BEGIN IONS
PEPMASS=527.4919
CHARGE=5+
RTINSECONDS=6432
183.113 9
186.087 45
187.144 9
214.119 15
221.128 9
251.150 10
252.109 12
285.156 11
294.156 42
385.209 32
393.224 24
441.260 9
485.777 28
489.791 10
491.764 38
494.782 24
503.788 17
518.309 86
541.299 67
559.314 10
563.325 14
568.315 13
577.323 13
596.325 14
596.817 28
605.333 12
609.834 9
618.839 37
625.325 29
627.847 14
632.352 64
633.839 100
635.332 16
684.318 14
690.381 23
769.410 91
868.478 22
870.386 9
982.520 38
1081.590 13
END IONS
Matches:
  [Carbamyl]-LHVKPSISTFTLGQVNVHNPFVR (prob. 85%)
  something unlisted (prob. 15%)
Mods: carbamylation on the N-terminus
Formula: C120H189N35O32
Monoisotopic mass: 2632.4238 Da
Precursor error: -0.3 ppm
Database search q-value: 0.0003
Protein: Vitellogenin (NEMVEDRAFT_v1g205229, A7S177)
Residues: 956-978
Species: Nematostella vectensis
Residues whose order the peaks leave open: L1-H2, K4-T9, P20-R23
Peaks accounted for:
518.31 y(4)
632.35 y(5)
769.41 y(6)
385.21 y(6)^2
868.48 y(7)
982.52 y(8)
491.76 y(8)^2
1081.59 y(9)
541.30 y(9)^2
605.33 y(10)^2
633.84 y(11)^2
690.38 y(12)^2
294.16 b(2)
393.22 b(3)
503.79 b(9)^2
577.32 b(10)^2
627.85 b(11)^2
596.82 y(10)-NH3^2
625.33 y(11)-NH3^2
494.78 b(9)-H2O^2
568.32 b(10)-H2O^2
618.84 b(11)-H2O^2
186.09 int. GQ
214.12 int. VN
252.11 int. HN
285.16 int. GQV

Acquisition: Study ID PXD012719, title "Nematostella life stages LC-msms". Taxonomy: Nematostella vectensis. Protease for the digest: trypsin. Acquisition: HCD on Q Exactive.